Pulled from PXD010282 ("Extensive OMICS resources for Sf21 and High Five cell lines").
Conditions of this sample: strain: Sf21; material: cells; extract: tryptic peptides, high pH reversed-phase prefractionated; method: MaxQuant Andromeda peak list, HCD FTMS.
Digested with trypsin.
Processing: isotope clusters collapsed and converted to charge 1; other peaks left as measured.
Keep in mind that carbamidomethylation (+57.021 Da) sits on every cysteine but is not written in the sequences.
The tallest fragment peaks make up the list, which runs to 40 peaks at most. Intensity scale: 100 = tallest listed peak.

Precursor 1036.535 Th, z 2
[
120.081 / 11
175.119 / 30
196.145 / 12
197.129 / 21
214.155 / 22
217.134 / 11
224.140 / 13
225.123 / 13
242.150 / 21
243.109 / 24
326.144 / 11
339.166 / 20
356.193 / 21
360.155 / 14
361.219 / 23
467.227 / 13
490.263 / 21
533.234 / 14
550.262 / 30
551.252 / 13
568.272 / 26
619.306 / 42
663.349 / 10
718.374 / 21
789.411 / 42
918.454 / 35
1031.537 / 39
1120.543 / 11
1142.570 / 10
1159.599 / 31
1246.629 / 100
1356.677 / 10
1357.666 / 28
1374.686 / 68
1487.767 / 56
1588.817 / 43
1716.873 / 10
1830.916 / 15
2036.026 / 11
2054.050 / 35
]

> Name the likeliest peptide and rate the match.
QLNQTLQSQLEAVEESVR
How sure: 99%

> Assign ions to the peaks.
y1	175.12
a2	214.16
b2-H2O	224.14
b2-NH3	225.12
b2	242.15
internal-NQ	243.11
b3-NH3	339.17
b3	356.19
y3	361.22
b4-NH3	467.23
y4	490.26
b5-NH3	568.27
y5	619.31
y6	718.37
y7	789.41
y8	918.45
y9	1031.54
y10-NH3	1142.57
y10	1159.60
y11	1246.63
y12-H2O	1356.68
y12-NH3	1357.67
y12	1374.69
y13	1487.77
y14	1588.82
y15	1716.87
y16	1830.92

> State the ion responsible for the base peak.
Assignment for m/z 1246.629: y11, i.e. the last 11 residues (SQLEAVEESVR), charge 1+.

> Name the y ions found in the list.
y1, y3, y4, y5, y6, y7, y8, y9, y10, y11, y12, y13, y14, y15 and y16.

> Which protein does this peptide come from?
SFRICE_007288 (LOC118263283, A0A2H1V2J8, Spodoptera frugiperda), residues 163 to 180.

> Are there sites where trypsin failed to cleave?
It has none.